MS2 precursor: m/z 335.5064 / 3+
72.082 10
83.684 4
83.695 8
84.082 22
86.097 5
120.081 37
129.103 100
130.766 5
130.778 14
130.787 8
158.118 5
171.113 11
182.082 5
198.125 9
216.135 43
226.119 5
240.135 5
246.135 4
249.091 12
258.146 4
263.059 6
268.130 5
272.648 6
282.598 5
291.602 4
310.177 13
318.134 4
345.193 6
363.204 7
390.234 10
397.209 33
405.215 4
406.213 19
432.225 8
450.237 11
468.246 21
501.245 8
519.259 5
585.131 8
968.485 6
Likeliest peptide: SKFSSASKY, high
Elemental formula: C45H69N11O15 | Calculated mass: 1003.4975 Da | Error: -0.1 ppm | Intensity explained: 44% | Bonds covered: 7 of 8 | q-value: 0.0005 | From protein: Eukaryotic translation initiation factor 4B (EIF4B, P23588) | Position in protein: 585-593 | Protein's organism: Homo sapiens | Measured neutral mass: 1003.497 Da
Marked peaks: y1 +Y = 182.082, y2 +K = 310.177, y3 +S = 397.209, y4 +A = 468.246, b2 +SK = 216.135, b3 +F = 363.204, b4 +S = 450.237, b2-H2O = 198.125, b3-H2O = 345.193, b4-H2O = 432.225, b5-H2O = 519.259, imm K-NH3 = 84.082, imm F = 120.081

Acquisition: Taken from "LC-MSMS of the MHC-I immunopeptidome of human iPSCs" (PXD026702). The sample material stems from Homo sapiens. Cell pellets lysed in detergent buffer, MHC-I complexes immunoprecipitated with W6/32 beads, acid-eluted, peptides desalted on C18 stage tips; nanoLC C18 (56 or 106 min gradient) on Q Exactive HF, positive mode, top-20 DDA. Keep in mind that nobody digested this sample with a protease before measuring it. The peptides were measured on Q Exactive HF.